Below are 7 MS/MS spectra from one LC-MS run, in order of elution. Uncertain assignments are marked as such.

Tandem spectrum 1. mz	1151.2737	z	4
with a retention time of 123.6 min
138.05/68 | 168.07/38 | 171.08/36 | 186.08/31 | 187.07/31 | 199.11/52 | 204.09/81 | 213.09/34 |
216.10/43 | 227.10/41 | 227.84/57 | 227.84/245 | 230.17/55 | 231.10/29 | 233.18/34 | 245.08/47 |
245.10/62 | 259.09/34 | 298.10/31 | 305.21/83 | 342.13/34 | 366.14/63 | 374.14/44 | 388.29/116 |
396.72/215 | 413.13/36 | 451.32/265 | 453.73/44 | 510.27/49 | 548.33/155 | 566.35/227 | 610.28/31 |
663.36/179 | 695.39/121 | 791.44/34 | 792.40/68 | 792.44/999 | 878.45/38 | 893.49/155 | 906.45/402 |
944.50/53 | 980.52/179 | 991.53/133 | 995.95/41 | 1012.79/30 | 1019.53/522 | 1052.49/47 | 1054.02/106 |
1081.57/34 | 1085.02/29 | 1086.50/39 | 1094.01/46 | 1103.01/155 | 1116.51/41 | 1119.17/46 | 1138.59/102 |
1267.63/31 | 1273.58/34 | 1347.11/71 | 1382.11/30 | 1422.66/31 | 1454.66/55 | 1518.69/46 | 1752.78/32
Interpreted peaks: 451.32 y(1)+ +K[TMTpro], 566.35 y(2)+ +D, 695.39 y(3)+ +E, 792.44 y(4)+ +P, 396.72 y(4)++, 893.49 y(5)+ +T, 980.52 y(6)+ +S, 1081.57 y(7)+ +T, 1138.59 y(8)+ +G, 1267.63 y(9)+ +E, 548.33 b(2)+ +K[TMTpro]D, 663.36 b(3)+ +D, 792.40 b(4)+ +E, 906.45 b(5)+ +N, 453.73 b(5)++, 1019.53 b(6)+ +I, 510.27 b(6)++, 1116.51 b(16)++, 1273.58 b(19)-NH3++, 878.45 a(5)+, 991.53 a(6)+, 187.07 GE internal, 199.11 TP internal, 213.09 ET-H2O internal, 216.10 SQ internal, 227.10 PE internal, 231.10 ET internal, 245.08 DE internal, 245.10 PM[Oxidation] internal, 259.09 EE internal, 342.13 PED internal, 374.14 PM[Oxidation]E internal, 305.21 intact tag
Best hit: K[TMTpro]DDENIPM[Oxidation]ETEETHLEETTESQQNGEEGTSTPEDK[TMTpro]
Posterior probability: 90%
Runners-up: -
Monoisotopic mass: 4601.0856 Da
Share of listed intensity explained: 71%
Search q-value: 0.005
Taxon: Homo sapiens

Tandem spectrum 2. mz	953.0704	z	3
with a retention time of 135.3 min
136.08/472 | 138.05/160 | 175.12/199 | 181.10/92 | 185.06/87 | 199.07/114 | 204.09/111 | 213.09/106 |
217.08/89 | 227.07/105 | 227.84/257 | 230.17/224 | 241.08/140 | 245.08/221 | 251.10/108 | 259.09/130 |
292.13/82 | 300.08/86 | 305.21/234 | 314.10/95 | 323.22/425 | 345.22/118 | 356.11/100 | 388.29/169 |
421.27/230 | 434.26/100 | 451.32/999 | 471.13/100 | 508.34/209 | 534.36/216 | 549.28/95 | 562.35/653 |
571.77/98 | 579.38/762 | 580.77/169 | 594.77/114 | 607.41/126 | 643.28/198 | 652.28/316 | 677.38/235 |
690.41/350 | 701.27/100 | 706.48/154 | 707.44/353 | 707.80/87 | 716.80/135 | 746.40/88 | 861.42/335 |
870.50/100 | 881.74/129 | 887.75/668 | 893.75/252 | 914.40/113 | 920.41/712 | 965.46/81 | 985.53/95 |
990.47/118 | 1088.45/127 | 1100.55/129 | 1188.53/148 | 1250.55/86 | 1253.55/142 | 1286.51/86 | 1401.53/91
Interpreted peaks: nothing assigned
Best hit: unknown

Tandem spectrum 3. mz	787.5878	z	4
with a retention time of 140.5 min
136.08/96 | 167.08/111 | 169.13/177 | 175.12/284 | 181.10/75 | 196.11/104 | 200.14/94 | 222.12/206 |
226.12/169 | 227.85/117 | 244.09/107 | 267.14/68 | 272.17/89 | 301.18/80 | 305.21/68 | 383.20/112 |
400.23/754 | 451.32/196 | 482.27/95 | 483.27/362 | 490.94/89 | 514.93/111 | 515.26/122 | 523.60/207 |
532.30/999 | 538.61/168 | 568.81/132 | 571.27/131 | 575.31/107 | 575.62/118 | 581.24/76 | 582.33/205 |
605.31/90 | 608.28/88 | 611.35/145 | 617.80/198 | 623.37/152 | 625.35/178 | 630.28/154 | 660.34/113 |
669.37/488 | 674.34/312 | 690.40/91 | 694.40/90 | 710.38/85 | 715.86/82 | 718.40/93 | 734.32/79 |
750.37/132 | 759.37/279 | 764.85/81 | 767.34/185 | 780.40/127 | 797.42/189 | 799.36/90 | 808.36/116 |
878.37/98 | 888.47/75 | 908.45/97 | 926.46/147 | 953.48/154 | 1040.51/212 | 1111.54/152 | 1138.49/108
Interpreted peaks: 175.12 y(1)+ +R, 400.23 y(3)+ +PQ, 581.24 y(4)+ +T[Phospho], 767.34 y(6)+ +SV, 1138.49 y(9)+ +NEQ, 630.28 b(3)+ +[TMTpro]-SGT[Phospho], 383.20 y(3)-NH3+, 483.27 y(4)-H3PO4+, 582.33 y(5)-H3PO4+, 669.37 y(6)-H3PO4+, 797.42 y(7)-H3PO4+, 878.37 y(7)-NH3+, 926.46 y(8)-H3PO4+, 1040.51 y(9)-H3PO4+, 1111.54 y(10)-H3PO4+, 532.30 b(3)-H3PO4+, 617.80 b(9)-H3PO4++, 674.34 b(10)-H3PO4++, 764.85 b(11)-H3PO4++, 808.36 b(12)-H3PO4++, 226.12 PQ internal, 244.09 NE internal, 305.21 intact tag
Best hit: [TMTpro]-SGT[Phospho]PPRQGS[Phospho]IT[Phospho]SPQANEQSVT[Phospho]PQR
Posterior probability: 40%
Runners-up: [TMTpro]-SGT[Phospho]PPRQGS[Phospho]ITS[Phospho]PQANEQSVT[Phospho]PQR, 35%; [TMTpro]-S[Phospho]GTPPRQGS[Phospho]IT[Phospho]SPQANEQSVT[Phospho]PQR, 10%; [TMTpro]-S[Phospho]GTPPRQGS[Phospho]ITS[Phospho]PQANEQSVT[Phospho]PQR, 10%
The doubt is over which residue is modified.
Taxon: Homo sapiens

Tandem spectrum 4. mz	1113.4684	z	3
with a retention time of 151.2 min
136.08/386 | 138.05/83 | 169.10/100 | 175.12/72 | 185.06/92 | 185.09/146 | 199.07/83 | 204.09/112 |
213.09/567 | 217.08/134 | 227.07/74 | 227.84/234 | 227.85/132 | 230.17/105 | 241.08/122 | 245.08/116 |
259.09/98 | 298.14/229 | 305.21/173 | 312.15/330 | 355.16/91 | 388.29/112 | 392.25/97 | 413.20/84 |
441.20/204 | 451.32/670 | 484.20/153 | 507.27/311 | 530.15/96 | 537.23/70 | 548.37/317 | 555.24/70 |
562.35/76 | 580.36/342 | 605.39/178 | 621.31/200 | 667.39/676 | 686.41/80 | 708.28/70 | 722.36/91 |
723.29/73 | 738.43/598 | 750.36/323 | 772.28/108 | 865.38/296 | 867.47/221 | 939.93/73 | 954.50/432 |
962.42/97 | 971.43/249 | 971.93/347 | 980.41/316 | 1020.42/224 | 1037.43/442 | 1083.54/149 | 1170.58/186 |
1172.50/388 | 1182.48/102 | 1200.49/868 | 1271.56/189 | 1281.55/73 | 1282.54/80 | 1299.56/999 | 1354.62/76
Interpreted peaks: 451.32 y(1)+ +K[TMTpro], 580.36 y(2)+ +E, 667.39 y(3)+ +S, 738.43 y(4)+ +A, 867.47 y(5)+ +E, 954.50 y(6)+ +S, 1083.54 y(7)+ +E, 1170.58 y(8)+ +S, 1020.42 y(15)++, 392.25 b(1)+ +[TMTpro]-S, 507.27 b(2)+ +D, 621.31 b(3)+ +N, 750.36 b(4)+ +E, 865.38 b(5)+ +N[Deamidated], 980.41 b(6)+ +D, 1037.43 b(7)+ +G, 1200.49 b(8)+ +Y, 1299.56 b(9)+ +V, 562.35 y(2)-H2O+, 1354.62 y(10)-H3PO4+, 971.43 y(15)-H3PO4++, 1182.48 b(8)-H2O+, 1281.55 b(9)-H2O+, 1282.54 b(9)-NH3+, 722.36 a(4)+, 1172.50 a(8)+, 1271.56 a(9)+, 185.09 PD-CO internal, 199.07 SE-H2O internal, 213.09 PD internal, 217.08 SE internal, 227.07 EN[Deamidated]-H2O internal, 245.08 EN[Deamidated] internal, 312.15 VPD internal, 441.20 PDVE internal, 136.08 imm(Y), 305.21 intact tag, 971.93 y(15)-H3PO4++ isotope
Best hit: [TMTpro]-SDNEN[Deamidated]DGYVPDVEM[Oxidation]S[Phospho]DSESEASEK[TMTpro]
Posterior probability: 90%
Runners-up: -
Monoisotopic mass: 3337.3838 Da
Share of listed intensity explained: 79%
Taxon: Homo sapiens

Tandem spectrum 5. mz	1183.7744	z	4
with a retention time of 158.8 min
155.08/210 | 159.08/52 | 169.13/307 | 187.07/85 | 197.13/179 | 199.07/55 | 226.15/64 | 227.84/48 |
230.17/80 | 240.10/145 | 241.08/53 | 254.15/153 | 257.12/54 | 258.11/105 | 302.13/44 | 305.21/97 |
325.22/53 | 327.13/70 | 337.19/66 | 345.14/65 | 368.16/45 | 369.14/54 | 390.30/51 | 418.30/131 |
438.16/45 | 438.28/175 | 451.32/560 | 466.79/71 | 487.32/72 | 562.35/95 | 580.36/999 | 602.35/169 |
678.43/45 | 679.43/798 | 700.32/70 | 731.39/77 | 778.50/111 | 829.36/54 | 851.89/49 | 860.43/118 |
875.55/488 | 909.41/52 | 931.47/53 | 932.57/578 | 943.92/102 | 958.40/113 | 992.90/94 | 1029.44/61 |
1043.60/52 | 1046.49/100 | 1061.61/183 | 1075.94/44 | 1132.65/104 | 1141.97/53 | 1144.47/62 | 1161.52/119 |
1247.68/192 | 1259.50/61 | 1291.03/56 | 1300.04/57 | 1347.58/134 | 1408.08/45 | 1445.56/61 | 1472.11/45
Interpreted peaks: 451.32 y(1)+ +K[TMTpro], 580.36 y(2)+ +E, 679.43 y(3)+ +V, 778.50 y(4)+ +V, 875.55 y(5)+ +P, 438.28 y(5)++, 932.57 y(6)+ +G, 466.79 y(6)++, 1061.61 y(7)+ +E, 1132.65 y(8)+ +A, 1247.68 y(9)+ +D, 418.30 b(1)+ +[TMTpro]-I, 700.32 b(3)+ +S[Phospho]D, 829.36 b(4)+ +E, 958.40 b(5)+ +E, 1029.44 b(6)+ +A, 1144.47 b(7)+ +D, 1259.50 b(8)+ +D, 1445.56 b(10)+ +AD, 562.35 y(2)-H2O+, 1043.60 y(7)-H2O+, 487.32 b(2)-H3PO4+, 602.35 b(3)-H3PO4+, 731.39 b(4)-H3PO4+, 860.43 b(5)-H3PO4+, 931.47 b(6)-H3PO4+, 1046.49 b(7)-H3PO4+, 1161.52 b(8)-H3PO4+, 1347.58 b(10)-H3PO4+, 851.89 b(14)-H3PO4++, 909.41 b(15)-H3PO4++, 992.90 b(16)-H3PO4++, 1141.97 b(19)-H3PO4++, 1300.04 b(22)-H3PO4++, 1408.08 b(24)-H3PO4++, 1472.11 b(25)-H3PO4++, 390.30 a(1)+, 155.08 GP internal, 159.08 AD-CO internal, 169.13 PV-CO internal, 187.07 AD internal, 197.13 PV internal, 240.10 EQ-H2O internal, 254.15 GPV internal, 257.12 QQ internal, 258.11 EQ internal, 302.13 SVD internal, 327.13 QSE-H2O internal, 345.14 QSE internal, 305.21 intact tag
Best hit: [TMTpro]-IS[Phospho]DEEADDADAAGRDS[Phospho]PSNTSQSEQQESVDAEGPVVEK[TMTpro] picked at isotope +1
Posterior probability: 95%
Runners-up: -
Monoisotopic mass: 4730.0526 Da
Share of listed intensity explained: 91%
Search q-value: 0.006
Taxon: Homo sapiens

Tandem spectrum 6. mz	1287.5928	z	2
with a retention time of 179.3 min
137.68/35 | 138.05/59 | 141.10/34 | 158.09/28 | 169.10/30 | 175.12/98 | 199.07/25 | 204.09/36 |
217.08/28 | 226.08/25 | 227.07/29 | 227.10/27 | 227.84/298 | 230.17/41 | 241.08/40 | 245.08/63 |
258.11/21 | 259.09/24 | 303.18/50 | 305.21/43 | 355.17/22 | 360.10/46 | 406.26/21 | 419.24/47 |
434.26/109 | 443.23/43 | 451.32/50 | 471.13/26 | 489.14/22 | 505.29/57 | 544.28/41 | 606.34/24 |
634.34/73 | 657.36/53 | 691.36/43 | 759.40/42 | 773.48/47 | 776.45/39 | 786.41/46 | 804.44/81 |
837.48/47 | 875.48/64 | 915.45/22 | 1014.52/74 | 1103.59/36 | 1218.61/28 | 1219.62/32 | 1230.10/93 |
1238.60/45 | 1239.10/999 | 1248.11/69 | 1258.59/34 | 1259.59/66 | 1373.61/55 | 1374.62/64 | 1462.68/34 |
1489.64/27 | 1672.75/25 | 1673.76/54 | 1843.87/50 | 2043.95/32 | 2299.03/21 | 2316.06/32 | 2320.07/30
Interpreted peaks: 175.12 y(1)+ +R, 303.18 y(2)+ +Q, 434.26 b(1)+ +[TMTpro]-E, 505.29 b(2)+ +A, 634.34 b(3)+ +E, 691.36 b(4)+ +G, 804.44 b(5)+ +L, 875.48 b(6)+ +A, 1103.59 b(8)+ +LD, 1218.61 b(9)+ +D, 1462.68 b(11)+ +ED, 158.09 y(1)-NH3+, 443.23 y(4)-H3PO4+, 544.28 y(5)-H3PO4+, 657.36 y(6)-H3PO4+, 786.41 y(7)-H3PO4+, 915.45 y(8)-H3PO4+, 1014.52 y(9)-H3PO4+, 1258.59 y(11)-H3PO4+, 1373.61 y(12)-H3PO4+, 406.26 a(1)+, 606.34 a(3)+, 776.45 a(5)+, 1238.60 prec-H3PO4++, 258.11 AEG internal, 360.10 DDE internal, 305.21 intact tag, 1219.62 b(9)+ isotope, 1374.62 y(12)-H3PO4+ isotope
Best hit: [TMTpro]-EAEGLALDDEDVEELTAS[Phospho]QR
Posterior probability: 90%
Runners-up: [TMTpro]-EAEGLALDDEDVEELT[Phospho]ASQR, 5%
The doubt is over which residue is modified.
Monoisotopic mass: 2573.1706 Da
Share of listed intensity explained: 35%
Taxon: Homo sapiens

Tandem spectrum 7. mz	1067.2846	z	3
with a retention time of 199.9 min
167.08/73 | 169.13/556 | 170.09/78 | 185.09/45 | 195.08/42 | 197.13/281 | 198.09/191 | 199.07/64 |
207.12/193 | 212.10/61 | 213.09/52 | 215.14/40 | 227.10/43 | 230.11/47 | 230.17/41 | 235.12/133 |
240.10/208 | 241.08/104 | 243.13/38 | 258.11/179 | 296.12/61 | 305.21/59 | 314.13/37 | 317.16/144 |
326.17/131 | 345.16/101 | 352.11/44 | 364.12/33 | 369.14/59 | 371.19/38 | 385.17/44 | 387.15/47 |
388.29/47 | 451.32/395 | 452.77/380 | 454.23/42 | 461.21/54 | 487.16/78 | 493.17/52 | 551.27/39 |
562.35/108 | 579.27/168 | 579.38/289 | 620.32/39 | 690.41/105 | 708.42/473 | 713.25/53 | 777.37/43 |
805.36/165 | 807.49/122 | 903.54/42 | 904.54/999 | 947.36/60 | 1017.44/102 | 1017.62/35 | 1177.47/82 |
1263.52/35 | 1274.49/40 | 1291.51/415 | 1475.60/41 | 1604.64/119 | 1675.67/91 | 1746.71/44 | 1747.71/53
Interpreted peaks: 451.32 y(1)+ +K[TMTpro], 562.35 b(3)+ +[TMTpro]-SGL, 690.41 b(5)+ +AG, 904.54 b(7)+ +TI, 305.21 intact tag
Best hit: [TMTpro]-SGLAGTINLSERRLFFTTASAHLK[TMTpro] picked at isotope +1
Posterior probability: 50%
Runners-up: -

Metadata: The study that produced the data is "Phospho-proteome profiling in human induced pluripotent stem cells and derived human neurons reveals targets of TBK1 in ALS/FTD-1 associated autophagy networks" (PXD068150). Species: Homo sapiens. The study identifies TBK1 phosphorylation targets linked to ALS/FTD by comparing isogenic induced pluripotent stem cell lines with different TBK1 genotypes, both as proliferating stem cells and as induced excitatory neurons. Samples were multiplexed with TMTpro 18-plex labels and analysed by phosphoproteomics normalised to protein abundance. Cell pellets lysed in guanidine HCl, reduced, alkylated, LysC/trypsin digested, TMTpro 18-plex labelled and pooled; TiO2 phosphopeptide enrichment with flow-through kept; high-pH reversed-phase fractionation; Orbitrap LC-MS/MS with HCD MS2. Experimental condition: method: TMTpro 18-plex, Orbitrap HCD MS2. The proteins were cleaved with trypsin. Ion dissociation was performed by HCD.